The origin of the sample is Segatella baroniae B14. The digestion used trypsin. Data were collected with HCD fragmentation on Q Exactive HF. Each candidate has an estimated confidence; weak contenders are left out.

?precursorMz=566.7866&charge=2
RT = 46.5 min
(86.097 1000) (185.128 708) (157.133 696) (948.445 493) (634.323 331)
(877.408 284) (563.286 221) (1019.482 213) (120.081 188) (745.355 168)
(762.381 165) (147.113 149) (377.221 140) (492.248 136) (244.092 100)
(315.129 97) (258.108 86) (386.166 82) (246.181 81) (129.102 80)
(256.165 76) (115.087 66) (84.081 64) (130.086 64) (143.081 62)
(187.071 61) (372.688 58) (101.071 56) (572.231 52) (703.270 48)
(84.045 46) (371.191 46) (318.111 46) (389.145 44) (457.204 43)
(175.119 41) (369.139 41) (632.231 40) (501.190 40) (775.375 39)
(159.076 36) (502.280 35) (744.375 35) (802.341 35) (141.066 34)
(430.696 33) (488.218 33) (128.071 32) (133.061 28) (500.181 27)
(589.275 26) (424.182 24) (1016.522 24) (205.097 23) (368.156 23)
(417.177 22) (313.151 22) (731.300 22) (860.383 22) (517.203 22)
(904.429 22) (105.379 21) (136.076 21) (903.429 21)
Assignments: y1 +K = 147.113, y2 +V = 246.181, y3 +M = 377.221, y4 +D = 492.248, y5 +A = 563.286, y6 +A = 634.323, y7 +Q = 762.381, y8 +D = 877.408, y9 +A = 948.445, y10 +A = 1019.482, b2 +LA = 185.128, b3 +A = 256.165, b4 +D = 371.191, y1-H2O = 129.102, y1-NH3 = 130.086, y7-H2O = 744.375, y7-NH3 = 745.355, y7-H2O++ = 372.688, y8-NH3 = 860.383, y8-NH3++ = 430.696, a2 = 157.133, internal-AA-CO = 115.087, internal-AA = 143.081, internal-AD-CO = 159.076, internal-AD = 187.071, internal-DQ = 244.092, internal-AAD = 258.108, internal-ADQ = 315.129, internal-ADM = 318.111, internal-AADQ = 386.166, internal-ADMV = 417.177, imm. Q-NH3 = 84.045, imm. K-NH3 = 84.081, imm. L/I = 86.097, imm. Q = 101.071
Best candidate: LAADQAADMVK [99%]
Molecular formula: C47H81N13O17S | Monoisotopic mass: 1131.5594 Da | Matched intensity: 85% | Backbone bonds with an ion: 10 of 10 | Protein match: B-1,4-endoglucanase (PBR_0368, D8DY19) | Location: 725-735 | Neutral mass: 1131.559 Da | Residues the ladder does not order: none